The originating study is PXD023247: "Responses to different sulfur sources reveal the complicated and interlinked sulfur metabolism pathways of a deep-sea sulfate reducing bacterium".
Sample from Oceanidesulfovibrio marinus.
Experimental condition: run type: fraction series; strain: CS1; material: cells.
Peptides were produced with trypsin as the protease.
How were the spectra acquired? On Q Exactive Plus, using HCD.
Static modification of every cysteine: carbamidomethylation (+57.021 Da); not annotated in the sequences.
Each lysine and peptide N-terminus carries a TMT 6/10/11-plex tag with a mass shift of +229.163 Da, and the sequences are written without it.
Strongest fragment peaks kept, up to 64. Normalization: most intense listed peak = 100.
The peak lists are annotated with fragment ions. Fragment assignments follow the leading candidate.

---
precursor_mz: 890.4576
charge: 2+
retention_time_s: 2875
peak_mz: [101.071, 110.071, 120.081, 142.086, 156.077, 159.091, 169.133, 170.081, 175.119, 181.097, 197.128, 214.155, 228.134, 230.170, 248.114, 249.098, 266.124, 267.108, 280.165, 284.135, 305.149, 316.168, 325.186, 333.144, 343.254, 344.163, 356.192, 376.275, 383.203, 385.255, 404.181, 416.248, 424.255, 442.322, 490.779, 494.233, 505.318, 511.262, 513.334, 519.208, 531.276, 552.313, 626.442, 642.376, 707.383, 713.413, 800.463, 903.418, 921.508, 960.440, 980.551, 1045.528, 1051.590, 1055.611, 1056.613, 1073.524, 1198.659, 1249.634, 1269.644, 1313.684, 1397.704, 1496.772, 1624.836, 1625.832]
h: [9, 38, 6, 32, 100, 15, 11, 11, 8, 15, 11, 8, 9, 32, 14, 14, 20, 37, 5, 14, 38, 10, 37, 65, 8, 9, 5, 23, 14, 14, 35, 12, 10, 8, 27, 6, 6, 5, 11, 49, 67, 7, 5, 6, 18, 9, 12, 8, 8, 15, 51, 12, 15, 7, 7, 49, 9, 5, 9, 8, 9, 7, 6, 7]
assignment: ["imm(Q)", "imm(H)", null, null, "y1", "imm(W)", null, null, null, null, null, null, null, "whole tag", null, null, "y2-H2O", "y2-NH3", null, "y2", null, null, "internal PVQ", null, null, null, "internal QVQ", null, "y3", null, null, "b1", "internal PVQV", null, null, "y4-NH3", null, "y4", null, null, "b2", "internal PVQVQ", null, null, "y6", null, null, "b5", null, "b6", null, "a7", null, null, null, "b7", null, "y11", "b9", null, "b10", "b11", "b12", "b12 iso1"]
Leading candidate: WDGWEGLPVQVQH
ID confidence: very strong, 99%
Molecular formula: C80[13C]4H119N20[15N]O22
Share of listed intensity explained: 49%
Cleavages seen: 9 of 12
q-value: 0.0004
Source protein: (Fe-S)-binding protein (DQK91_09065, A0A6P1ZGE9)
Observed mass: 1778.901 Da
Cleavage: one end was not made by the enzyme